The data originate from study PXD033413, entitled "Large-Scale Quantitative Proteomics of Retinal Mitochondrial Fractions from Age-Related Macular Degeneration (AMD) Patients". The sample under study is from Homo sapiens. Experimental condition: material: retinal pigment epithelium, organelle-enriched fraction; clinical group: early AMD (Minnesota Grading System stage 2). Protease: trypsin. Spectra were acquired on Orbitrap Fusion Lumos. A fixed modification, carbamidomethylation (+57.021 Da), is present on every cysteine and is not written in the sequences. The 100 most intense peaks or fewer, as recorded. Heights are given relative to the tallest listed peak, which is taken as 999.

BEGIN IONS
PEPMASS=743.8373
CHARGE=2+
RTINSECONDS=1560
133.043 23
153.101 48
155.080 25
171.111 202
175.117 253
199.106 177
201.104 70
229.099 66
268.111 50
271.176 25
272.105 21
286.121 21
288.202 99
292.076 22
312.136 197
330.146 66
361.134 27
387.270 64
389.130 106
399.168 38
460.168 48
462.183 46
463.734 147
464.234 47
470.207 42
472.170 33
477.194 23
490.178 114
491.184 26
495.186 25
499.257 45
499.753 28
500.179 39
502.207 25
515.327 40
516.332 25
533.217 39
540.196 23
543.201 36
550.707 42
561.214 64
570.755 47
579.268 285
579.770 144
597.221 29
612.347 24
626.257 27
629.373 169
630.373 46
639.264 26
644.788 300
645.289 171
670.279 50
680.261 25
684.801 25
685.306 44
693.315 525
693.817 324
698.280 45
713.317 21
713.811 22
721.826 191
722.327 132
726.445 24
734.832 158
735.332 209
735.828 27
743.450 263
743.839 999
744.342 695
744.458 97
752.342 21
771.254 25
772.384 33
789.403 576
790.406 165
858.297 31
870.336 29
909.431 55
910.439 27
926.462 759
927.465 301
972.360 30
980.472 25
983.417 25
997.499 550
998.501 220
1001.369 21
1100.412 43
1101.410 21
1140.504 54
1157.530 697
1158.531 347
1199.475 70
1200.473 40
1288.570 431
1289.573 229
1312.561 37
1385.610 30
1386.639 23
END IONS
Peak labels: {"175.117": "y1 +R", "288.202": "y2 +I", "387.270": "y3 +V", "515.327": "y4 +Q", "629.373": "y5 +N", "789.403": "y6 +C", "926.462": "y7 +H", "463.734": "y7²⁺", "997.499": "y8 +A", "499.257": "y8²⁺", "1157.530": "y9 +C", "579.268": "y9²⁺", "1288.570": "y10 +M", "644.788": "y10²⁺", "1385.610": "y11 +P", "693.315": "y11²⁺", "199.106": "b2 +TP", "330.146": "b3 +M", "490.178": "b4 +C", "561.214": "b5 +A", "698.280": "b6 +H", "858.297": "b7 +C", "1100.412": "b9 +NQ", "550.707": "b9²⁺", "1199.475": "b10 +V", "1312.561": "b11 +I", "271.176": "y2-NH3", "612.347": "y5-NH3", "772.384": "y6-NH3", "909.431": "y7-NH3", "980.472": "y8-NH3", "1140.504": "y9-NH3", "570.755": "y9-NH3²⁺", "684.801": "y11-NH3²⁺", "312.136": "b3-H2O", "472.170": "b4-H2O", "543.201": "b5-H2O", "680.261": "b6-H2O", "171.111": "a2", "462.183": "a4", "533.217": "a5", "670.279": "a6", "734.832": "precursor-H2O²⁺", "735.332": "precursor-NH3²⁺", "743.839": "precursor²⁺", "201.104": "PM-CO internal", "229.099": "PM internal", "292.076": "MC internal", "389.130": "PMC internal", "460.168": "PMCA internal", "502.207": "CNQV internal", "540.196": "HCNQ internal", "133.043": "imm(C(cam))", "464.234": "y7²⁺ 13C", "491.184": "b4 13C", "516.332": "y4 13C", "579.770": "y9²⁺ 13C", "630.373": "y5 13C", "645.289": "y10²⁺ 13C", "693.817": "y11²⁺ 13C", "735.828": "precursor-NH3²⁺ 13C", "744.342": "precursor²⁺ 13C", "790.406": "y6 13C", "910.439": "y7-NH3 13C", "927.465": "y7 13C", "998.501": "y8 13C", "1101.410": "b9 13C", "1158.531": "y9 13C", "1200.473": "b10 13C", "1289.573": "y10 13C"}
Peptide candidates:
1) TPMCAHCNQVIR	99%
PTMs: only the fixed ones
Precursor error: -2.6 ppm
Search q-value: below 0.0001
Precursor neutral mass: 1485.660 Da
Residues the ladder does not order: none